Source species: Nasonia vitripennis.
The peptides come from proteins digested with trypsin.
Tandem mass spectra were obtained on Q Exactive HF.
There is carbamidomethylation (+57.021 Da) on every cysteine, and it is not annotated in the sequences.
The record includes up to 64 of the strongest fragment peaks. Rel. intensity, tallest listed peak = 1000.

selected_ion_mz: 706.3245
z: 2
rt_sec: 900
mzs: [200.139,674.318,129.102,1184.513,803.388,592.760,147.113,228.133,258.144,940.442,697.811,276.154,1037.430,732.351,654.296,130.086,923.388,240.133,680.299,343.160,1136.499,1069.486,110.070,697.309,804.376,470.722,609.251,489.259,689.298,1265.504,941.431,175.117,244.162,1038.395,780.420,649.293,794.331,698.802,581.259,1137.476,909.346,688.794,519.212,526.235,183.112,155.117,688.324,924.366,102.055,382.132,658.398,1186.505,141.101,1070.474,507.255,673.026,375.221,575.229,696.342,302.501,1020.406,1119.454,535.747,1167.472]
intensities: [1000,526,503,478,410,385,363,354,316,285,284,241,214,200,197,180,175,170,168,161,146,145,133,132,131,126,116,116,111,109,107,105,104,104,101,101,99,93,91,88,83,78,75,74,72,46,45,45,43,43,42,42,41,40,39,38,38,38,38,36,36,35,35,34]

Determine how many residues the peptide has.
Number of residues: 12.

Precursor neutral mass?
1410.634 Da, i.e. (m/z − 1.00728) × 2.

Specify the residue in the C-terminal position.
Lysine, i.e. K.

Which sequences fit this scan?
NIDEHANENVEK (99%)

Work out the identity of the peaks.
imm. E 102.06, imm. H 110.07, y1-H2O 129.10, y1-NH3 130.09, y1 147.11, a2 200.14, b2 228.13, y2-H2O 258.14, y2 276.15, b3 343.16, y3 375.22, internal-DEH 382.13, y8++ 470.72, y4 489.26, b9++ 519.21, y9-H2O++ 526.24, y10++ 592.76, b5 609.25, y11++ 649.29, b6 680.30, precursor-H2O++ 697.31, precursor-NH3++ 697.81, y6 732.35, b7 794.33, y7 803.39, b8 923.39, y8 940.44, b9-NH3 1020.41, b9 1037.43, y9 1069.49, b10-NH3 1119.45, b10 1136.50, y10-NH3 1167.47, y10 1184.51

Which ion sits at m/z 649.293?
m/z 649.293: y11++, the last 11 residues (IDEHANENVEK), charge 2+.

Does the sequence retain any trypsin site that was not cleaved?
No site was missed.